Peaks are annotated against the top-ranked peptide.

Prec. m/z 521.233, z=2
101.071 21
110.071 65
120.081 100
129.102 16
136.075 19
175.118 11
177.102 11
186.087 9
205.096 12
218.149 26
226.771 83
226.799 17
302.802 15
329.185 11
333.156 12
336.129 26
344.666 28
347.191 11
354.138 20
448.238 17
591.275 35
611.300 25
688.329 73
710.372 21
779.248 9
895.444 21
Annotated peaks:
m/z 175.12: y1
m/z 591.28: y5
m/z 688.33: y6
m/z 344.67: y6^2+
m/z 354.14: b3
m/z 336.13: b3-H2O
m/z 110.07: imm(H)
Proposed sequence: SEHPPLC(+45.99)GR
How sure: 0.90
Molecular formula: C42H68N14O13S2; Theoretical neutral mass: 1040.4532 Da; Cleavages seen: 3 of 8; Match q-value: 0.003

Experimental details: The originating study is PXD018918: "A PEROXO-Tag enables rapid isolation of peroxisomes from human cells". Sample organism: Homo sapiens. Sample details: strain: HEK293T; material: whole-cell lysate; extract: none (whole-cell digest); pool: Control-PEROXO and HA-PEROXO cells combined, high pH fractionated. Proteins were cut into peptides with trypsin. MS/MS acquired on Q Exactive HF-X.